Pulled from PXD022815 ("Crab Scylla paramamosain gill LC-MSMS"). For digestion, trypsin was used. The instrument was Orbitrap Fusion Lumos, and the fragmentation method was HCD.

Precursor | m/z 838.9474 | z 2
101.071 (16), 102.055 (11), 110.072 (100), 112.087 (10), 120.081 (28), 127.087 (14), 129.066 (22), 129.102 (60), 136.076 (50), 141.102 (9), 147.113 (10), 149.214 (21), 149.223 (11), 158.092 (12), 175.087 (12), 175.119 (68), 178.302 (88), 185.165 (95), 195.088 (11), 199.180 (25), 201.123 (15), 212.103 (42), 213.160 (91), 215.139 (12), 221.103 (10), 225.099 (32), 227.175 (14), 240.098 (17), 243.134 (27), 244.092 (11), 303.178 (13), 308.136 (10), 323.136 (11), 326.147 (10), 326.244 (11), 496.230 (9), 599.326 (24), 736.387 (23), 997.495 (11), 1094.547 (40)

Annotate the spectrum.
y(1)	175.119
y(5)	599.326
y(6)	736.387
y(8)	997.495
y(9)	1094.547
b(2)	213.160
b(3)	326.244
y(1)-NH3	158.092
a(2)	185.165
int(LL-CO)	199.180
int(TV)	201.123
int(PN)	212.103
int(LE-CO)	215.139
int(HS)	225.099
int(LL)	227.175
int(LE)	243.134
int(SHT-H2O)	308.136
int(SHT)	326.147
int(PNFH)	496.230
imm. Q	101.071
imm. E	102.055
imm. H	110.072
imm. R-NH3	112.087
imm. F	120.081

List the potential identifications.
VLLEQPNFHSHTVR
Confidence: 99%
Runners-up: none close